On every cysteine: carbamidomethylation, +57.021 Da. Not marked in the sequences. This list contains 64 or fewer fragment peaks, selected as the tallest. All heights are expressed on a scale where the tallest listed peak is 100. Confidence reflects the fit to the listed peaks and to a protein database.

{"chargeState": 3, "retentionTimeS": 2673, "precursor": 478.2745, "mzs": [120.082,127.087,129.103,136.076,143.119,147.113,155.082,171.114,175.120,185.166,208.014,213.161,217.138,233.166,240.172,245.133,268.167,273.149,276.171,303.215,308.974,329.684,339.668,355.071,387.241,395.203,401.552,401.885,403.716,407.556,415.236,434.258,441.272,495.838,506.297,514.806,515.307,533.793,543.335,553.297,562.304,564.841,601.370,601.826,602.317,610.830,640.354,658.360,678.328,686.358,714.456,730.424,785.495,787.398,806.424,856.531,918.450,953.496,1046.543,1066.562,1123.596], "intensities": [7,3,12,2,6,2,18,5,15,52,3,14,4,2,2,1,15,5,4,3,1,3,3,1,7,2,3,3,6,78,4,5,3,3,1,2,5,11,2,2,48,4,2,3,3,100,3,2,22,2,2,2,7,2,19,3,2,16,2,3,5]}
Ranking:
1. LVPGLFKDEMKR (0.70)
2. LVPGLFKN[Deamidated]EMKR (0.20)
More than one peptide fits the precursor and some of the fragments.
Fragment ions (first sequence):
mz,ion
120.082,Imm-F
127.087,internal-PG-CO
143.119,internal-GL-CO
155.082,internal-PG
171.114,internal-GL
175.120,y1
185.166,a2
213.161,b2
268.167,internal-PGL
273.149,y4-H2O 2+
276.171,internal-FK
303.215,y2
339.668,y5 2+
395.203,y6-NH3 2+
403.716,y6 2+
407.556,y10 3+
415.236,internal-PGLF
434.258,y3
533.793,y8 2+
543.335,internal-PGLFK
553.297,y9-H2O 2+
562.304,y9 2+
601.826,y10-H2O 2+
602.317,y10-NH3 2+
610.830,y10 2+
658.360,internal-PGLFKD
678.328,y5
806.424,y6
953.496,y7
1123.596,y9

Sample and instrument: Sample species: Homo sapiens. Proteins were cut into peptides with trypsin. Peptide fragmentation: HCD.